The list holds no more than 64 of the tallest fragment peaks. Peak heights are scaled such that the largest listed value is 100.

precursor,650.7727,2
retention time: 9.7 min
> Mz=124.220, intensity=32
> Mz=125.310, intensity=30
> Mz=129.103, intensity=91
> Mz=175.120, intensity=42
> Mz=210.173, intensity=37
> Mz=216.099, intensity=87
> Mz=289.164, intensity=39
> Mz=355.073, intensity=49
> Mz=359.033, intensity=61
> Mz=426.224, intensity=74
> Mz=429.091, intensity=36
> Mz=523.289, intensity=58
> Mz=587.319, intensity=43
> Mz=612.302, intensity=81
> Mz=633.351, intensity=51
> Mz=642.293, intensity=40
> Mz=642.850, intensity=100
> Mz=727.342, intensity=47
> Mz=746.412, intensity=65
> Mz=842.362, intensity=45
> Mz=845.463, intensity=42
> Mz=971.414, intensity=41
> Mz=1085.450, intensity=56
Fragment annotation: {"y1": 175.120, "b2": 216.099, "y2": 289.164, "y3": 426.224, "y4": 612.302, "y6": 842.362, "y8": 1085.450}
Proposed sequence: NTNEDDWHNR
P(correct): 99%
Molecular formula: C52H73N19O21
Monoisotopic mass: 1299.5228 Da
Precursor error: +6.2 ppm
Protein: Conserved repeat domain protein (Celly_3091, F0RDG6)
Residues: 2108-2117
Observed mass: 1299.531 Da

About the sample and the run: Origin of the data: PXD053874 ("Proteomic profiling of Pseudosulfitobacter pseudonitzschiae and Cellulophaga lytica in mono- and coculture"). The study covers Cellulophaga lytica and Pseudosulfitobacter pseudonitzschiae. Cleavage enzyme: trypsin. MS instrument: Orbitrap Exploris 480 | fragmentation: HCD.